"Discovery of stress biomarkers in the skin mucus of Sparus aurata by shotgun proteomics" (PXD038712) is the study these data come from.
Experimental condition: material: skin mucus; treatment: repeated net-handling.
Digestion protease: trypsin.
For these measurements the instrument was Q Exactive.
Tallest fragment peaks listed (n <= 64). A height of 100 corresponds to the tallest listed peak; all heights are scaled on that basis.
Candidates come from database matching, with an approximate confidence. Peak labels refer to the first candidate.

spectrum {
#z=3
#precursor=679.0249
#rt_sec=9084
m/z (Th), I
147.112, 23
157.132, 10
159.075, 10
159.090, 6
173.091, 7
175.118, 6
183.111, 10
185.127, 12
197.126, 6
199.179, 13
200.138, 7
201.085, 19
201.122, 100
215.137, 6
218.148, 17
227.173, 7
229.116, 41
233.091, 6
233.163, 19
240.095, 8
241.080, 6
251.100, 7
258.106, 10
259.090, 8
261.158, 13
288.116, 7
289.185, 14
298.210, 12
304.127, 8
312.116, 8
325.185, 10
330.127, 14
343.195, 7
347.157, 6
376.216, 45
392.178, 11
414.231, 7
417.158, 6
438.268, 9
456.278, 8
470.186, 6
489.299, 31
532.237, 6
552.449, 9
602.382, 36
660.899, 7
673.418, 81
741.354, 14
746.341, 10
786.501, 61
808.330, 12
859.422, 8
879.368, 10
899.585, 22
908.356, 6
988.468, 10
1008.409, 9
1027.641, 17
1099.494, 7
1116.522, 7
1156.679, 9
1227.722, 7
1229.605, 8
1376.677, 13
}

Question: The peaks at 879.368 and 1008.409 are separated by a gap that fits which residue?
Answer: The separation is 129.041, consistent with glutamate (E) at residue mass 129.043.

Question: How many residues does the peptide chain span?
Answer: 19 residues long.

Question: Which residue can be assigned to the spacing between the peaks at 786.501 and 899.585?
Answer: It works out to 113.084, which fits leucine or isoleucine (L/I) (residue mass 113.084).

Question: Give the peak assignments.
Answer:
ion	m/z
y1 +K	147.112
y2 +A	218.148
y3 +A	289.185
y4 +S	376.216
y5 +I	489.299
y6 +L	602.382
y7 +A	673.418
y8 +I	786.501
y9 +L	899.585
y10 +Q	1027.641
y11 +E	1156.679
y12 +A	1227.722
b2 +DL	229.116
b3 +Y	392.178
b7	808.330
b8 +A	879.368
b9 +E	1008.409
y2-H2O	200.138
b5-H2O	532.237
a2	201.122
IA-CO internal	157.132
SA internal	159.075
AE-CO internal	173.091
IA internal	185.127
LI-CO internal	199.179
AE internal	201.085
LI internal	227.173
YS-H2O internal	233.091
EQ-H2O internal	240.095
EE-H2O internal	241.080
YS internal	251.100
EQ internal	258.106
EE internal	259.090
SAE internal	288.116
LIA internal	298.210
AEE-H2O internal	312.116
AEE internal	330.127
ISAA internal	343.195
SAEE internal	417.158

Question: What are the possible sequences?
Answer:
- DLYSAEEAEQLIALISAAK - secure